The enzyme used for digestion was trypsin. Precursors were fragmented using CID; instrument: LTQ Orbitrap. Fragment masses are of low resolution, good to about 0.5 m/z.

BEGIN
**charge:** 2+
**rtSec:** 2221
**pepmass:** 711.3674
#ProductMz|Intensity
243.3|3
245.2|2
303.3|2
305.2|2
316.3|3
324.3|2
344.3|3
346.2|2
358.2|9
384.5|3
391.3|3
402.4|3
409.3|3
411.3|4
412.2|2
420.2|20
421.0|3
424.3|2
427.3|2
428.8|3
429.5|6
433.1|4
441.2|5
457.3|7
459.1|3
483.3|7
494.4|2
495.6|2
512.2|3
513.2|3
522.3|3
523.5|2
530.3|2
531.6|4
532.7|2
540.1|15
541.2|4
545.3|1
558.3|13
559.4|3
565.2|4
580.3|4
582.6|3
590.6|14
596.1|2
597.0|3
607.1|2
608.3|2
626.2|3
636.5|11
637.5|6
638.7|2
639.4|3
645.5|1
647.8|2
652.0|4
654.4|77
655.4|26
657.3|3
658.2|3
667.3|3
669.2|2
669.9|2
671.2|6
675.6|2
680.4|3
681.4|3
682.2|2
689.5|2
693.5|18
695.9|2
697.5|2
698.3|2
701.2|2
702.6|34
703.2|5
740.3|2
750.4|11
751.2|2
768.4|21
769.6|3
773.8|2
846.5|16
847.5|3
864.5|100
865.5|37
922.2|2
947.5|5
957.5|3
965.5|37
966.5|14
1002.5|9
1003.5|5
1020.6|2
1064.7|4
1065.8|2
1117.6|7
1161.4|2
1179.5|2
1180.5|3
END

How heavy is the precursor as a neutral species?
A neutral mass of 1420.720 Da follows from (m/z − 1.00728) × 2.

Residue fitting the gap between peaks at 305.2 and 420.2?
Gap: 115.0 | Match: aspartate (D) | Residue mass: 115.0

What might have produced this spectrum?
IEDVTPIPHDGTK
Probability: 99%

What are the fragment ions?
243.3 (b2) | 305.2 (y3) | 358.2 (b3) | 420.2 (y4) | 421.0 (y4 M+1) | 457.3 (b4) | 530.3 (a5) | 558.3 (b5) | 559.4 (b5 M+1) | 590.6 (y11 2+) | 654.4 (y6) | 702.6 (precursor-H2O 2+) | 750.4 (b7-H2O or y7-NH3) | 768.4 (b7) | 846.5 (y8-H2O) | 864.5 (y8) | 947.5 (y9-H2O) | 965.5 (y9) | 966.5 (y9 M+1) | 1002.5 (b9) | 1003.5 (b9 M+1) | 1064.7 (y10) | 1065.8 (y10 M+1) | 1117.6 (b10) | 1179.5 (y11)